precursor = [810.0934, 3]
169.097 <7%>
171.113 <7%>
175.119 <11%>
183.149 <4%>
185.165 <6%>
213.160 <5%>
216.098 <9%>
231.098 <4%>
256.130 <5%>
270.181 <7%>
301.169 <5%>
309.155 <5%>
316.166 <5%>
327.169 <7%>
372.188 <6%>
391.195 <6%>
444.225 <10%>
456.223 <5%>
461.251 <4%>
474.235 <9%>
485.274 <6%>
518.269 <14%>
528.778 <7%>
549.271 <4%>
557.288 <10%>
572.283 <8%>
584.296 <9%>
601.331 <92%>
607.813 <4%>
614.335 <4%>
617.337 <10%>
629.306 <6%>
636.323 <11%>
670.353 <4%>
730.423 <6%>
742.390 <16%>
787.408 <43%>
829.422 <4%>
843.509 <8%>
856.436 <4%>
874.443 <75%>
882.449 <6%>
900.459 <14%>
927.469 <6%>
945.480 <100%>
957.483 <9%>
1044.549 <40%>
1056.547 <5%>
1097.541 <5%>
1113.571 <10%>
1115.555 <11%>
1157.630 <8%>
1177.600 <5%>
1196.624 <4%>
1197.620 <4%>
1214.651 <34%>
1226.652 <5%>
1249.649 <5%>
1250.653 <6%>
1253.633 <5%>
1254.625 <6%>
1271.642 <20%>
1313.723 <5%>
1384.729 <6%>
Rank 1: SAPAFQQGISQVGLVASWPLSER
ID confidence: confident
Elemental formula: C109H170N30O33; Precursor error: +1.5 ppm; Matched intensity: 77%; Cleavages seen: 13 of 22; Source protein: LPS-assembly protein LptD (lptD, Q7N8V4); Taxon: Photorhabdus laumondii; Residues the ladder does not order: S1-P3, Q6-I9, S10-Q11, V12-G13, P19-L20, S21-E22
Fragment ions: 175.12 = y1, 391.20 = y3, 601.33 = y5, 301.17 = y5++, 787.41 = y6, 874.44 = y7, 945.48 = y8, 1044.55 = y9, 1157.63 = y10, 1313.72 = y12, 256.13 = b3, 327.17 = b4, 474.24 = b5, 900.46 = b9, 1115.56 = b11, 1271.64 = b13, 1384.73 = b14, 856.44 = y7-H2O, 927.47 = y8-H2O, 309.16 = b4-H2O, 456.22 = b5-H2O, 882.45 = b9-H2O, 1097.54 = b11-H2O, 1253.63 = b13-H2O, 1214.65 = precursor++, 169.10 = internal AP, 171.11 = internal GI, 185.17 = internal LV-CO, 213.16 = internal LV, 216.10 = internal SQ, 270.18 = internal VGL, 316.17 = internal PAF, 372.19 = internal SQVG, 444.23 = internal PAFQ, 572.28 = internal PAFQQ, 629.31 = internal PAFQQG, 1254.63 = b13-H2O isotope

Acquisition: The sample was prepared from Photorhabdus laumondii. The digesting enzyme was trypsin. Measured on Q Exactive.